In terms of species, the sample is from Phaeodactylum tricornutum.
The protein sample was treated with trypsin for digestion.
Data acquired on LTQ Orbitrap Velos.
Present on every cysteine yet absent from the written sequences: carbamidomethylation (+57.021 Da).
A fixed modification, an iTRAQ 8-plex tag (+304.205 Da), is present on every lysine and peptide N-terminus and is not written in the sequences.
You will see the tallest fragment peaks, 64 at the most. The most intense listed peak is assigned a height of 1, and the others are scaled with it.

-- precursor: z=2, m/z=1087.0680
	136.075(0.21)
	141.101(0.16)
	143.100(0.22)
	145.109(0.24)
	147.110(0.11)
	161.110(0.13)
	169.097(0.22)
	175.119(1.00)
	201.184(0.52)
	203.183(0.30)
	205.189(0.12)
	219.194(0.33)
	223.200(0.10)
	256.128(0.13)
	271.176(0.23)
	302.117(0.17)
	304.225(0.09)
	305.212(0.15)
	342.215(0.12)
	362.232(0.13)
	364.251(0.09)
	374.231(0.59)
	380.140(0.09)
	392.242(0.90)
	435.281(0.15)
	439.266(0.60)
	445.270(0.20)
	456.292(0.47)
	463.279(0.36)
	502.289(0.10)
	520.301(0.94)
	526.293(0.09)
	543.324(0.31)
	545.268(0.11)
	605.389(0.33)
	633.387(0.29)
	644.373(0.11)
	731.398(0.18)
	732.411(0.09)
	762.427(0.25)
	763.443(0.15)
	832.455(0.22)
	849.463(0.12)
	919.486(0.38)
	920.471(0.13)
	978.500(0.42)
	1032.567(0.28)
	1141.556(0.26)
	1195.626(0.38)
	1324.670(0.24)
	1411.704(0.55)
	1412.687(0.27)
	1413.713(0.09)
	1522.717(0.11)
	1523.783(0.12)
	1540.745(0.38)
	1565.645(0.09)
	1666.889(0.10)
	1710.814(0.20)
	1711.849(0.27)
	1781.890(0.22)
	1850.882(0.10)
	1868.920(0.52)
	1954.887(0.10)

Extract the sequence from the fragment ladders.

In neutral form, the 2+ precursor at m/z 1087.0680 has a mass of 2172.121 Da.

y series, C-terminal end first, starting from the mass of water plus a proton (19.018):
y1 175.119: +156.101 = R
y(n) 456.292: +281.173 = an unresolved gap
y(n) 543.324: +87.032 = S
y(n) 644.373: +101.049 = T
y(n) 731.398: +87.025 = S
y(n) 832.455: +101.057 = T
y(n) 919.486: +87.031 = S
y(n) 1032.567: +113.081 = L/I
y(n) 1195.626: +163.059 = Y
y(n) 1324.670: +129.044 = E
y(n) 1411.704: +87.034 = S
y(n) 1540.745: +129.041 = E
y(n) 1781.890: +241.145 = a gap that could be L/I + Q
End of the y ladder to MH+: 391.24 = S with the terminal +304.21

b-ion series, N-terminus onward, starting at 1.007 (a proton):
b1 392.242: +391.235 = S with the terminal +304.21
b2 463.279: +71.037 = A
b3 520.301: +57.022 = G
b4 633.387: +113.086 = L/I
b5 762.427: +129.040 = E
b6 849.463: +87.036 = S
b7 978.500: +129.037 = E
b8 1141.556: +163.056 = Y

Reading, N- to C-terminus: SAGLESEYLSTSTS{281.173}R (unresolved stretches are given as masses). Mass does not tell L from I, so L stands for either.

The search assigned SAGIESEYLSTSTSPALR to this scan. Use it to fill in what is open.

Gap 281.173 -> PAL (281.174)
Total: 2172.122 Da calculated, 2172.121 Da from the precursor.

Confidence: 0.99
Matched peaks: y1 at 175.119 | y4 at 456.292 | y5 at 543.324 | y6 at 644.373 | y7 at 731.398 | y8 at 832.455 | y9 at 919.486 | y10 at 1032.567 | y11 at 1195.626 | y12 at 1324.670 | y13 at 1411.704 | y14 at 1540.745 | y17 at 1781.890 | b1 at 392.242 | b2 at 463.279 | b3 at 520.301 | b4 at 633.387 | b5 at 762.427 | b6 at 849.463 | b7 at 978.500 | b8 at 1141.556 | y2-NH3 at 271.176 | y3-NH3 at 342.215 | y4-NH3 at 439.266 | y5-NH3 at 526.293 | y14-H2O at 1522.717 | b2-H2O at 445.270 | b3-H2O at 502.289 | a1 at 364.251 | a2 at 435.281 | a4 at 605.389 | internal PA-CO at 141.101 | internal PA at 169.097 | internal SPA at 256.128 | Imm-Y at 136.075 | intact tag at 305.212